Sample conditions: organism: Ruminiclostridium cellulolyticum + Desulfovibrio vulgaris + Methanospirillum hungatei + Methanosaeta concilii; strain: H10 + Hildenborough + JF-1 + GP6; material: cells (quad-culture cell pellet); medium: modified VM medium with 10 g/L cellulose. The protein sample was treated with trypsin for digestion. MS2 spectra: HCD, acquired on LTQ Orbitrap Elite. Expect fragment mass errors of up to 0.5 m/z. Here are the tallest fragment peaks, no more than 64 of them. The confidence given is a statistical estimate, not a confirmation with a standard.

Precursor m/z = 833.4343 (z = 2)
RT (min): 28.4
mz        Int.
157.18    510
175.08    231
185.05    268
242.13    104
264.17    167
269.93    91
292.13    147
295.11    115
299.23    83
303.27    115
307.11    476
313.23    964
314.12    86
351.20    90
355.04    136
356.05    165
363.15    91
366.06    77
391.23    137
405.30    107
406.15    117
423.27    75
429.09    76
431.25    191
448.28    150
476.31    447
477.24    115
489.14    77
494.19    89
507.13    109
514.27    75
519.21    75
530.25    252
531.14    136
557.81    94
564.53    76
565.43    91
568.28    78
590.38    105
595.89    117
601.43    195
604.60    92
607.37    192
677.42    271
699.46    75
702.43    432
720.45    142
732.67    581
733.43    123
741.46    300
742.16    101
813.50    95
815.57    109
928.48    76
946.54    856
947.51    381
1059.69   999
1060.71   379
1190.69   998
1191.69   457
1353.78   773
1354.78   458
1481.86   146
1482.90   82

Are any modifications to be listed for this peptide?
None.

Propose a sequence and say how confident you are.
AIQYMIDETAVQKR
Confidence: 0.99

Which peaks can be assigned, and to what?
a(2) at 157.18; y(1) at 175.08; b(2) at 185.05; y(2) at 303.27; b(3) at 313.23; y(3) at 431.25; a(4) at 448.28; b(4) at 476.31; b(4) isotope at 477.24; y(4) or y(9) 2+ at 530.25; b(5)-NH3 at 590.38; y(10) 2+ at 595.89; y(5) at 601.43; b(5) at 607.37; y(11) 2+ at 677.42; y(6) at 702.43; b(6) at 720.45; y(12) 2+ at 741.46; y(7)-H2O at 813.50; y(8)-H2O at 928.48; y(8) at 946.54; y(8) isotope at 947.51; y(9) at 1059.69; y(9) isotope at 1060.71; y(10) at 1190.69; y(10) isotope at 1191.69; y(11) at 1353.78; y(11) isotope at 1354.78; y(12) at 1481.86; y(12) isotope at 1482.90

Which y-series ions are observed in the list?
y1, y2, y3, y5, y6, y8, y9, y10, y11 and y12.